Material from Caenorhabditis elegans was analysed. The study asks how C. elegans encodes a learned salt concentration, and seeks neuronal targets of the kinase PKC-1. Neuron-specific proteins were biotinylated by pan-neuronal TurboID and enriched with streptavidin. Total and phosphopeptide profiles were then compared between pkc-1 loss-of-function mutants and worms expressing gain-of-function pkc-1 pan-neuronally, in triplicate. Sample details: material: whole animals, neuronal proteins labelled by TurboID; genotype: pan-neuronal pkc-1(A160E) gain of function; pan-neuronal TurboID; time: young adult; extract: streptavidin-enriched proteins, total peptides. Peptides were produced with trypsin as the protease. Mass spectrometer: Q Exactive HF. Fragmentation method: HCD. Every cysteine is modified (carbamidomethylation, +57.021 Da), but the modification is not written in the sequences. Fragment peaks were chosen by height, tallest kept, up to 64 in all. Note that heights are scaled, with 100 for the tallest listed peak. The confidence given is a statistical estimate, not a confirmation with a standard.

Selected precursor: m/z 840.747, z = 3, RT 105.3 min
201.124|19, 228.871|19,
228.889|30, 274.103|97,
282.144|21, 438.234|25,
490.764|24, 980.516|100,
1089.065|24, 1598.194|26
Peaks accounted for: 274.10 -> b3, 438.23 -> y4, 490.76 -> y9^2, 980.52 -> y9
Leading candidate: SADAPVANEKEVEEAPQAFVFGSK
Est. probability: 60%
Measured neutral mass: 2519.219 Da